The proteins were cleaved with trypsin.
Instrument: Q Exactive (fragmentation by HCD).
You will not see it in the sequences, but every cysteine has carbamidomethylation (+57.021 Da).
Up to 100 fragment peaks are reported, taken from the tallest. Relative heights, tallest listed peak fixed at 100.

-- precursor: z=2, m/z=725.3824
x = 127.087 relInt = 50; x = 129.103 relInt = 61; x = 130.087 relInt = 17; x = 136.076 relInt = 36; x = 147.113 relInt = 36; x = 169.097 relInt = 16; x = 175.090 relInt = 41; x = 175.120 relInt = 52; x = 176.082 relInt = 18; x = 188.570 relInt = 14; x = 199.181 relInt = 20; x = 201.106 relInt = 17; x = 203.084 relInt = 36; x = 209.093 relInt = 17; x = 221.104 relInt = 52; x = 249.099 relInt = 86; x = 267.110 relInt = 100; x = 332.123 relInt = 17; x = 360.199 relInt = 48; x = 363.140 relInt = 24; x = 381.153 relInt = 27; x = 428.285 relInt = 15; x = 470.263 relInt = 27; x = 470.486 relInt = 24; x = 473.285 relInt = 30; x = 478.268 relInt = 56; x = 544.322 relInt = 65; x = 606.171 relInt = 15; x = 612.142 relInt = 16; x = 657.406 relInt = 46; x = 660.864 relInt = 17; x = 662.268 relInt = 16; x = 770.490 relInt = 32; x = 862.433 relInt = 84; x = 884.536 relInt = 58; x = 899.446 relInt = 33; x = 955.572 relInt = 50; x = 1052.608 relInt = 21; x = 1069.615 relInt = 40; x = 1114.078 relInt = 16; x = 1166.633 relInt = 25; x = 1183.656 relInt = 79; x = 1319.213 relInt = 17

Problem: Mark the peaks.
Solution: 175.12 y1, 249.10 b2-H2O, 267.11 b2, 360.20 y3, 363.14 b3-H2O, 381.15 b3, 473.29 y4, 544.32 y5, 657.41 y6, 660.86 y12++, 662.27 b6-H2O, 770.49 y7, 884.54 y8, 955.57 y9, 1069.62 y10, 1166.63 y11-NH3, 1183.66 y11

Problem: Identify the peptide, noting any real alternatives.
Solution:
- EHNNANILAIGQR (99%)